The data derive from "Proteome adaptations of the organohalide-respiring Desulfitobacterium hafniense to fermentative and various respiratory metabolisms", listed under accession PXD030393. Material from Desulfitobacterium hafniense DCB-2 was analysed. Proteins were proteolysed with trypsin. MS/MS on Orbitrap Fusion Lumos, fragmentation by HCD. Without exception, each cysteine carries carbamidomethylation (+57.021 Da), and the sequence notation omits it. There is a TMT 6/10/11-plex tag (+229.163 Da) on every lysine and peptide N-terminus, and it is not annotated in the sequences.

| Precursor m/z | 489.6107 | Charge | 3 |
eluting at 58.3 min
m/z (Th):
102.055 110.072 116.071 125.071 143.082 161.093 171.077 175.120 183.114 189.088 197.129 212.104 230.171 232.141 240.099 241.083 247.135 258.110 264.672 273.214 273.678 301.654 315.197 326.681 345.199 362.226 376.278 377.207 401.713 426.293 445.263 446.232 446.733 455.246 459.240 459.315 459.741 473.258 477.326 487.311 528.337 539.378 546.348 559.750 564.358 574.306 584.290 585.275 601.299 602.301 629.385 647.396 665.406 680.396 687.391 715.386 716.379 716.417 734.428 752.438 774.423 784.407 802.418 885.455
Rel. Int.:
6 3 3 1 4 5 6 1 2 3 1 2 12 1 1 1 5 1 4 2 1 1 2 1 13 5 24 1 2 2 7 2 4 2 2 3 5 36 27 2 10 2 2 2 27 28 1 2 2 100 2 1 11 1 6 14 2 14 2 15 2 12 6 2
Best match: DQEISTSTK (very high, 99%)
Error: +5.0 ppm
Bonds covered: 8 of 8
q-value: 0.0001
Organism: Desulfitobacterium hafniense
Neutral mass: 1465.810 Da
Order not fixed by the main ion series: none
What each peak is: 602.30 = b3; 473.26 = b2; 574.31 = a3; 564.36 = y3; 477.33 = y2; 376.28 = y1; 752.44 = y5; 715.39 = b4; 345.20 = b1; 230.17 = tag ion; 784.41 = b5-H2O; 665.41 = y4; 445.26 = a2; 802.42 = b5; 171.08 = internal-ST-H2O; 687.39 = a4; 102.06 = immonium E; 161.09 = internal-ST-CO; 189.09 = internal-ST; 459.32 = y2-H2O; 546.35 = y3-H2O; 585.28 = b3-NH3; 885.46 = b6-H2O; 455.25 = b2-H2O; 734.43 = y5-H2O; 774.42 = a5; 584.29 = b3-H2O; 240.10 = internal-QE-H2O; 258.11 = internal-QE; 273.68 = y3-H2O++; 647.40 = y4-H2O